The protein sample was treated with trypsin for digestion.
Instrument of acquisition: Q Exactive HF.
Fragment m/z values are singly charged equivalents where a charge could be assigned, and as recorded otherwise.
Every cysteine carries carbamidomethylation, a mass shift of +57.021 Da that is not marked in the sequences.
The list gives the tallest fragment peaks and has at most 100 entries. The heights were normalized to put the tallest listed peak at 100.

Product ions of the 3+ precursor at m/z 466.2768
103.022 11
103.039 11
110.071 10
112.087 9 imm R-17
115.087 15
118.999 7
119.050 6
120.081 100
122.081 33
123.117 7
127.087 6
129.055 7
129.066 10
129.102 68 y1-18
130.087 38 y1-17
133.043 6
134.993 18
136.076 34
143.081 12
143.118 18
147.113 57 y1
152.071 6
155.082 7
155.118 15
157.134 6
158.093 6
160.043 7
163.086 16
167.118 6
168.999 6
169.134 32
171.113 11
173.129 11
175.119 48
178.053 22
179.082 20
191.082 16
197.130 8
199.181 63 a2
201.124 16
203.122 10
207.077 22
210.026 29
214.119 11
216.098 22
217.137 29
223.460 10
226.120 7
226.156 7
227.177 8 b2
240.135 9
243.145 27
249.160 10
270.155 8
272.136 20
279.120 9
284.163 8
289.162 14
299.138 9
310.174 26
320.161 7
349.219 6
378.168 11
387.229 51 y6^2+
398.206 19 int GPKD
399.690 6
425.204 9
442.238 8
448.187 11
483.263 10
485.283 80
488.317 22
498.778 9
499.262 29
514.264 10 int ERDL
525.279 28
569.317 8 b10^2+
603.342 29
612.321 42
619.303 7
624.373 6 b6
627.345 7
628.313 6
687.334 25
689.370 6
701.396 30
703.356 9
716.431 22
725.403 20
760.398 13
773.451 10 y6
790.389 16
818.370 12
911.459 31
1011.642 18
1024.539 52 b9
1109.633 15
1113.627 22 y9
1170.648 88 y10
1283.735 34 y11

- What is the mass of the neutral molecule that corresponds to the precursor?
  1395.809 Da, which is the difference m/z − 1.00728 multiplied by 3.

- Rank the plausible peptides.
  LLGPKDERDLIK, very strong

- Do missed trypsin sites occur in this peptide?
  The number of missed sites is 2: after K5 and R8.